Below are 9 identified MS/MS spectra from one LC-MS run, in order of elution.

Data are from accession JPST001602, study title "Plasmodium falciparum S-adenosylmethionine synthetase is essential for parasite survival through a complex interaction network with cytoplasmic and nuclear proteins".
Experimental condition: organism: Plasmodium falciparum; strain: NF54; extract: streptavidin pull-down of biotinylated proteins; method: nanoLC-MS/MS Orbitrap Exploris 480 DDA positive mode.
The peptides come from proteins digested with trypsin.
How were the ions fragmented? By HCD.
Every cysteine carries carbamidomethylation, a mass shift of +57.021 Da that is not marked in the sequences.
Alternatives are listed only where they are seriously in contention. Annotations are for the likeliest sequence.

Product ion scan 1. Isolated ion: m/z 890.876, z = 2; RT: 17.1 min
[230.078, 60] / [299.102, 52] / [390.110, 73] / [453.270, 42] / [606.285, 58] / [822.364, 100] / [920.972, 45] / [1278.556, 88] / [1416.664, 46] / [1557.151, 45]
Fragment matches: 606.285 y(6), 822.364 y(8) +SE, 1278.556 y(12), 230.078 b(2) +DN, 390.110 b(3) +C
Possible identities:
- DNCINDNISESNSGNK (probable)
Molecular formula: C67H109N23O32S
Calculated mass: 1779.7330 Da
Explained intensity: 62%
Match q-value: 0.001
Order not shown by the fragments: D1-N2, N5-I8, S9-E10, S11-K16

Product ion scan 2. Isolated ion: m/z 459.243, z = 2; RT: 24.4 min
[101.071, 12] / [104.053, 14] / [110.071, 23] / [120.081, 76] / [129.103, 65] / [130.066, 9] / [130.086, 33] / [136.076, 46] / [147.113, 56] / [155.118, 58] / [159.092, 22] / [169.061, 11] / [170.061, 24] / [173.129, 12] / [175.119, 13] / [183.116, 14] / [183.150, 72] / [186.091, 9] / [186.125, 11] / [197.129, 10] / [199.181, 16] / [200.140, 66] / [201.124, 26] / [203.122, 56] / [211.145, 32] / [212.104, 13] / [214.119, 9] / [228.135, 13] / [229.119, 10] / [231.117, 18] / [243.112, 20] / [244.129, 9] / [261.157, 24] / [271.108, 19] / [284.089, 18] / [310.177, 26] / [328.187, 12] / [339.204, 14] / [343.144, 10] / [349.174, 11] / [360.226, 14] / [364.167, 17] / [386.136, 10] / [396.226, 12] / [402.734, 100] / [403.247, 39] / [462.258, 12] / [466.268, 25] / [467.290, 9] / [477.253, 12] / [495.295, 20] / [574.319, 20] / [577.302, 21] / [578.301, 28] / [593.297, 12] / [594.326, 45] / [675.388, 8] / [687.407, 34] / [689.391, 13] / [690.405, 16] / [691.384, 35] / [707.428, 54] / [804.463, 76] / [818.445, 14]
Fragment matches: 147.113 y(1) +K, 349.174 y(3) +SD, 462.258 y(4) +L, 593.297 y(5) +M, 211.145 b(2) +LP, 129.103 y(1)-H2O, 130.086 y(1)-NH3, 244.129 y(2)-H2O, 183.150 a(2), 104.053 imm. M
Possible identities:
- LPNMLSDK (confident)
Molecular formula: C39H68N10O13S
Calculated mass: 916.4688 Da
Explained intensity: 19%
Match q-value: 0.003
Order not shown by the fragments: L1-P2, S6-D7

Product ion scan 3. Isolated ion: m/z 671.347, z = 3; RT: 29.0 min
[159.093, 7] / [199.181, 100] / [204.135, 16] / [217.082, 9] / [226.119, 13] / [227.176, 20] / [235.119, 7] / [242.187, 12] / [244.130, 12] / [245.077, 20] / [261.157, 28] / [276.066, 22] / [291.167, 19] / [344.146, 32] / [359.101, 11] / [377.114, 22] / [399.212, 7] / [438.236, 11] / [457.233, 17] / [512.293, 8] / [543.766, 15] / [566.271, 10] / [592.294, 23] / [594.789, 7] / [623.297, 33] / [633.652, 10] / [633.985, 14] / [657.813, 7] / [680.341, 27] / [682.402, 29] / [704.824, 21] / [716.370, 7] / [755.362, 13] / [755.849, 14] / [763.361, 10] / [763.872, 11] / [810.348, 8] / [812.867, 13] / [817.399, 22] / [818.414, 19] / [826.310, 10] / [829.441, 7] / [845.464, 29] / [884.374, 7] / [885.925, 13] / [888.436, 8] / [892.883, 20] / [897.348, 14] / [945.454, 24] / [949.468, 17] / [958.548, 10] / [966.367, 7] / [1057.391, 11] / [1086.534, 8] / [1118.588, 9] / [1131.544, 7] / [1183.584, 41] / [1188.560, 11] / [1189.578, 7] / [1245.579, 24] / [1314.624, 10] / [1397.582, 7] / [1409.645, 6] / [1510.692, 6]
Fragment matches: 261.157 y(2) +NK, 949.468 y(8), 1086.534 y(9) +H, 543.766 y(9)²⁺, 1183.584 y(10) +P, 592.294 y(10)²⁺, 1314.624 y(11) +M, 657.813 y(11)²⁺, 885.925 y(15)²⁺, 633.652 y(16)³⁺ +K, 242.187 b(2) +IK, 829.441 b(7), 763.361 b(13)²⁺, 244.130 y(2)-NH3, 235.119 b(4)-NH3²⁺, 344.146 int(DEV), 457.233 int(DEVI), 633.985 y(16)³⁺ 13C
Possible identities:
- IKDEVIMPHMSDELINK (confident)
Molecular formula: C87H146N22O28S2
Calculated mass: 2011.0118 Da
Explained intensity: 28%
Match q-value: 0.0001
Order not shown by the fragments: D3-I6, M10-E13, N16-K17
Likely interfering peptide: IICDTYGGWGAHGGGAFSGK, 3+, precursor 670.98. Ions: 204.135 y(2), 227.176 b(2), 291.167 y(3), 438.236 y(4), 680.341 y(8), 817.399 y(9), 888.436 y(10), 945.454 y(11), 1188.560 y(13), 1245.579 y(14)

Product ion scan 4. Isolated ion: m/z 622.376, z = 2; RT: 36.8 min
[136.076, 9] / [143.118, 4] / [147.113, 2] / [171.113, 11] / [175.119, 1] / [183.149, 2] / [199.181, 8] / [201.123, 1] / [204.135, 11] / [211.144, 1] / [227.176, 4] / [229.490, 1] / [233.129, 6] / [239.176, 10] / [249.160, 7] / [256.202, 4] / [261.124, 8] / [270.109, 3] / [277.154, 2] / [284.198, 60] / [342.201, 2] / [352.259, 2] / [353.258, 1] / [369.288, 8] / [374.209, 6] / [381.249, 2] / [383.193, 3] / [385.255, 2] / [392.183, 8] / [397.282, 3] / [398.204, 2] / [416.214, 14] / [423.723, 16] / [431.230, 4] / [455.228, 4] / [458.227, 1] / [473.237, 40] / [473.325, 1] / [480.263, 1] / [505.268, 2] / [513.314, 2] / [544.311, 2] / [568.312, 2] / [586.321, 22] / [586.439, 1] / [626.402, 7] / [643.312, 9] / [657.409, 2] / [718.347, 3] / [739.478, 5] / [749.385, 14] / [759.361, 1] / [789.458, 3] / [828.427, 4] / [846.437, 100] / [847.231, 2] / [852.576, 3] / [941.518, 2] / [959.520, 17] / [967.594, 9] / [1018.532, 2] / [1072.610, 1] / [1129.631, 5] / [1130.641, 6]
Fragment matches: 175.119 y(1) +R, 385.255 y(3) +PI, 513.314 y(4) +Q, 626.402 y(5) +L, 739.478 y(6) +I, 852.576 y(7) +L, 967.594 y(8) +D, 1130.641 y(9) +Y, 277.154 b(2) +IY, 392.183 b(3) +D, 505.268 b(4) +L, 249.160 a(2), 136.076 imm. Y
Possible identities:
- IYDLILQPIR (probable)
Molecular formula: C59H98N14O15
Calculated mass: 1242.7336 Da
Explained intensity: 13%
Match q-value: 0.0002
Order not shown by the fragments: P8-I9
Likely interfering peptide: LGILPYLGPDGK, 2+, precursor 621.86. Ions: 147.113 y(1), 171.113 b(2), 204.135 y(2), 284.198 b(3), 397.282 b(4), 416.214 y(4), 473.237 y(5), 586.321 y(6), 749.385 y(7), 846.437 y(8), 959.520 y(9), 1072.610 y(10), 1129.631 y(11)

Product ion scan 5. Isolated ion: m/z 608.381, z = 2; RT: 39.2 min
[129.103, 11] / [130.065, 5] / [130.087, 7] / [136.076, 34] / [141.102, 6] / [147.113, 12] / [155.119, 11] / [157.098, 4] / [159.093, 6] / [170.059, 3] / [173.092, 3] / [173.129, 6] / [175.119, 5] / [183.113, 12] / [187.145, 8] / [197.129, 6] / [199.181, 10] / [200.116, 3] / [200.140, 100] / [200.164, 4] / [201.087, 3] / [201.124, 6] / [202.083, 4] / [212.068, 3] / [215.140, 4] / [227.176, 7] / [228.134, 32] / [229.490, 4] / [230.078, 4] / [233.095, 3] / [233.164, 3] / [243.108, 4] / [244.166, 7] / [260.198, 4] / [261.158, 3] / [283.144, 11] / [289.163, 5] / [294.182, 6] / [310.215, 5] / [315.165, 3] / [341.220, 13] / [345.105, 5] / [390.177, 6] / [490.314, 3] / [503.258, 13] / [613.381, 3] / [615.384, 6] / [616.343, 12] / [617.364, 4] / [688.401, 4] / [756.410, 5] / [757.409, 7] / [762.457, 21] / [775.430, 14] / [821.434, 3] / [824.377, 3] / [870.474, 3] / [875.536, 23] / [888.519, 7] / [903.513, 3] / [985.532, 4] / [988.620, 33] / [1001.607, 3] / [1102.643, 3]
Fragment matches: 147.113 y(1) +K, 260.198 y(2) +L, 615.384 y(5) +NQI, 762.457 y(6) +F, 875.536 y(7) +I, 988.620 y(8) +I, 228.134 b(2) +NI, 341.220 b(3) +I, 129.103 y(1)-H2O, 130.087 y(1)-NH3, 200.140 a(2), 199.181 int(II-CO), 227.176 int(II), 233.164 int(IF-CO), 243.108 int(NQ), 261.158 int(IF), 390.177 int(FNQ)
Possible identities:
- NIIIFNQILK (confident)
Molecular formula: C58H98N14O14
Calculated mass: 1214.7387 Da
Explained intensity: 51%
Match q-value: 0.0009
Order not shown by the fragments: N1-I2, N6-I8
Likely interfering peptide: ITLLSALVETR, 2+, precursor 608.37. Ions: 175.119 y(1), 215.140 b(2), 617.364 y(5), 688.401 y(6), 775.430 y(7), 888.519 y(8), 1001.607 y(9), 1102.643 y(10)

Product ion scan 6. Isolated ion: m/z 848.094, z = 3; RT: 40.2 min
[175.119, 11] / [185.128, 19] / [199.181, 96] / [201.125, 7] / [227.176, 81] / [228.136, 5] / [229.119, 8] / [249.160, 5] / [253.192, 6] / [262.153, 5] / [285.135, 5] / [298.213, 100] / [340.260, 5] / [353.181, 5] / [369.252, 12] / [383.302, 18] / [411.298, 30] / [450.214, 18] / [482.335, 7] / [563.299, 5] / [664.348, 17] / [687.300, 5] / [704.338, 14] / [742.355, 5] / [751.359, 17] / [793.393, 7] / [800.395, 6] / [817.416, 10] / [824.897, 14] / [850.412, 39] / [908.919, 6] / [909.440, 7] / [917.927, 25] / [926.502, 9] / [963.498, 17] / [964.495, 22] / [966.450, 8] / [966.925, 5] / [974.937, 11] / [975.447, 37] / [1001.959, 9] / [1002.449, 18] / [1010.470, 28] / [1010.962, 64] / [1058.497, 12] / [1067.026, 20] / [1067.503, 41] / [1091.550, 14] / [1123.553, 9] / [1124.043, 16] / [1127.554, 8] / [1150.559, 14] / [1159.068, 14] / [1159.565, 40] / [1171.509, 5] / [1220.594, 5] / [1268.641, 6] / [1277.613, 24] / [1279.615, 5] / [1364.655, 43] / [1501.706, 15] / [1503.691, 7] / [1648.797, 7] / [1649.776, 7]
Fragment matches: 704.338 y(6), 817.416 y(7) +L, 964.495 y(8) +F, 1127.554 y(9) +Y, 1503.691 y(12) +NDF, 1150.559 y(19)²⁺, 926.502 b(8), 1268.641 b(11) +IND, 687.300 y(6)-NH3, 800.395 y(7)-NH3
Possible identities:
- KNEVNLLDINDFYFLNNTNNK (probable)
Molecular formula: C113H172N30O37
Calculated mass: 2541.2500 Da
Explained intensity: 9%
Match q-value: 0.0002
Order not shown by the fragments: K1-N2, E3-D8, N10-D11, N16-K21

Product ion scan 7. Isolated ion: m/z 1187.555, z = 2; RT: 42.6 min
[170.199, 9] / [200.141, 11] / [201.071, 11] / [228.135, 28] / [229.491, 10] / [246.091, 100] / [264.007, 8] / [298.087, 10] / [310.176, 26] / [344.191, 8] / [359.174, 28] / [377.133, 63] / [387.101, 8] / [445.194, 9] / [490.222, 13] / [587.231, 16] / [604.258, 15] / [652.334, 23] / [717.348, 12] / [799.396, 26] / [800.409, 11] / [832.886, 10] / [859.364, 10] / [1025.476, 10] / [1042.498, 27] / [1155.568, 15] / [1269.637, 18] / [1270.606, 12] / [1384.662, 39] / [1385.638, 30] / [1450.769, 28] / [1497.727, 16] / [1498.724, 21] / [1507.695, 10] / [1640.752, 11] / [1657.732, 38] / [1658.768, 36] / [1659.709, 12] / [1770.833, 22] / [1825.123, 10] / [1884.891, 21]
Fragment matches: 310.176 y(2) +YK, 652.334 y(5) +NDI, 799.396 y(6) +F, 1042.498 y(8) +NE, 1155.568 y(9) +L, 1384.662 y(11) +DN, 1497.727 y(12) +I, 1657.732 y(13) +C, 1770.833 y(14) +L, 1884.891 y(15) +N, 246.091 b(2) +MN, 377.133 b(3) +M, 490.222 b(4) +L, 604.258 b(5) +N, 717.348 b(6) +L, 1025.476 y(8)-NH3, 1640.752 y(13)-NH3, 587.231 b(5)-NH3, 859.364 b(7)-H2O, 200.141 int(LN-CO), 228.135 int(LN), 359.174 int(NML), 1498.724 y(12) 13C
Possible identities:
- MNMLNLCIDNLNEFNDIYK (confident)
Molecular formula: C102H160N26O33S3
Calculated mass: 2373.0803 Da
Explained intensity: 70%
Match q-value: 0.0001
Order not shown by the fragments: M1-N2, D9-N10, N12-E13, N15-I17, Y18-K19

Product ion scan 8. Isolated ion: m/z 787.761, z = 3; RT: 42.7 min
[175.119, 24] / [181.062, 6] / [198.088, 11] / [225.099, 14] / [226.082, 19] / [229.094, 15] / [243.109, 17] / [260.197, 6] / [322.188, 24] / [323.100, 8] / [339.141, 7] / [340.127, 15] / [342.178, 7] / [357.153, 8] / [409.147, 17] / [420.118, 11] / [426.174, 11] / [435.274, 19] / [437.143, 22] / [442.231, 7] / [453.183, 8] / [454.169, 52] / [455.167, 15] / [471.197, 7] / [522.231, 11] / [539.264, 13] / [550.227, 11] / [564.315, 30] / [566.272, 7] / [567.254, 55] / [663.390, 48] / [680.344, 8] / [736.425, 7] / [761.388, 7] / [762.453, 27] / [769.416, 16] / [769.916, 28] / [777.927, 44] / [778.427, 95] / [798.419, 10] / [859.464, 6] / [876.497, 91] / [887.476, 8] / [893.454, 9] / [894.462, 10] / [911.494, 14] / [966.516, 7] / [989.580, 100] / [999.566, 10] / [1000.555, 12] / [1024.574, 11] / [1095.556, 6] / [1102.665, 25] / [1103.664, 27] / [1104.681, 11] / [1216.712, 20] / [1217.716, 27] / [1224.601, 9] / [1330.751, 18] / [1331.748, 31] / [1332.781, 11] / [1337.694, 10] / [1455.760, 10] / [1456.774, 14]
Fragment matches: 260.197 y(2) +LK, 736.425 y(6), 966.516 y(8) +TE, 1095.556 y(9) +E, 1224.601 y(10) +E, 1337.694 y(11) +I, 798.419 b(7), 911.494 b(8) +L, 1024.574 b(9) +I, 887.476 y(15)-H2O²⁺, 894.462 b(8)-NH3
Possible identities:
- KIDVNNNLIIEETEIESFLK (probable)
Molecular formula: C105H173N25O36
Calculated mass: 2360.2475 Da
Explained intensity: 8%
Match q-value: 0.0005
Order not shown by the fragments: K1-N7, T13-E14, I15-F18, L19-K20

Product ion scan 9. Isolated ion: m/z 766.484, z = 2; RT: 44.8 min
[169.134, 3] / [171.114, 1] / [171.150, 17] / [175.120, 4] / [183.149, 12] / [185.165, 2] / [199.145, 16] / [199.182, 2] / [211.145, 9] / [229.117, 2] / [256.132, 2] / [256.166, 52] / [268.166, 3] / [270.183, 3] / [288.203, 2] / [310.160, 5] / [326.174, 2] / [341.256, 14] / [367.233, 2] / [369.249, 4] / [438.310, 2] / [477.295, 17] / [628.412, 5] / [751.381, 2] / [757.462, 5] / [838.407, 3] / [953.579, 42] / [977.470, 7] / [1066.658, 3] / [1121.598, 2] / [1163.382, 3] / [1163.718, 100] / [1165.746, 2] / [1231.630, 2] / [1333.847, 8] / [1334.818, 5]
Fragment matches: 175.120 y(1) +R, 288.203 y(2) +I, 628.412 y(5) +NII, 757.462 y(6) +E, 953.579 y(8) +PV, 477.295 y(8)²⁺, 1066.658 y(9) +L, 1163.718 y(10) +P, 199.145 b(2) +VV, 256.166 b(3) +G, 369.249 b(4) +L, 171.150 a(2), 341.256 a(4), 171.114 int(GL), 183.149 int(LP-CO), 211.145 int(LP), 229.117 int(VE), 268.166 int(GLP), 270.183 int(VGL), 326.174 int(PVE), 367.233 int(VGLP)
Possible identities:
- VVGLPLPVENIIIR (confident)
Molecular formula: C72H126N18O18
Calculated mass: 1530.9497 Da
Explained intensity: 87%
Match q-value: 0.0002
Order not shown by the fragments: P7-V8, N10-I12